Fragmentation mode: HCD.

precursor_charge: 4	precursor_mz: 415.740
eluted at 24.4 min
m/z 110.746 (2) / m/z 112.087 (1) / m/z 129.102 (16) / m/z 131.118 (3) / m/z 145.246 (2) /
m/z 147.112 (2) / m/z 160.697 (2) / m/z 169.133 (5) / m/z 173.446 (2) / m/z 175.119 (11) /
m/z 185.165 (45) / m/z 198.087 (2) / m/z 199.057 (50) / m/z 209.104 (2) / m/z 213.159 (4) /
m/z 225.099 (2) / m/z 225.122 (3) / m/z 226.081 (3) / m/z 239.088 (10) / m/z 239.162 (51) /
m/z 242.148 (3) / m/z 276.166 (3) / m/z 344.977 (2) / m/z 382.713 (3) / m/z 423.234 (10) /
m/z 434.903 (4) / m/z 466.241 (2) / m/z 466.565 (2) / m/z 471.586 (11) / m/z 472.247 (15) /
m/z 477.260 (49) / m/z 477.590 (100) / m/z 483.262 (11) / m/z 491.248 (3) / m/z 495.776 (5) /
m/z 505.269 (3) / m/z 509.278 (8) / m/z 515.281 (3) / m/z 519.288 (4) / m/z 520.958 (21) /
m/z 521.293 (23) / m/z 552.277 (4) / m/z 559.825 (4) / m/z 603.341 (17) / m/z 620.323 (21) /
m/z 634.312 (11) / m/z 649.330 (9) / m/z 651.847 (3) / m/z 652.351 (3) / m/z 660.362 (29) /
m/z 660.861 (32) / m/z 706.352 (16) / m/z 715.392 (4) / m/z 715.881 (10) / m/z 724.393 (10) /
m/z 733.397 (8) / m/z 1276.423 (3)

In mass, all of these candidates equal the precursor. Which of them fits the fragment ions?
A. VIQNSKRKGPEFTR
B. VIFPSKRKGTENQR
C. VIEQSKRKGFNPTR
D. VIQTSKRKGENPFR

A. Counting the matched b and y ions gives 14 for A, 5 for B, 6 for C and 6 for D.

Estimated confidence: fairly confident
Peak assignments: 175.119 is y(1), 276.166 is y(2), 423.234 is y(3), 552.277 is y(4), 649.330 is y(5), 706.352 is y(6), 495.776 is y(8)++, 559.825 is y(9)++, 603.341 is y(10)++, 660.362 is y(11)++, 724.393 is y(12)++, 483.262 is y(12)+++, 520.958 is y(13)+++, 213.159 is b(2), 651.847 is y(11)-NH3++, 715.392 is y(12)-H2O++, 715.881 is y(12)-NH3++, 185.165 is a(2), 112.087 is imm R-NH3, 521.293 is y(13)+++ 13C, 652.351 is y(11)-NH3++ 13C, 660.861 is y(11)++ 13C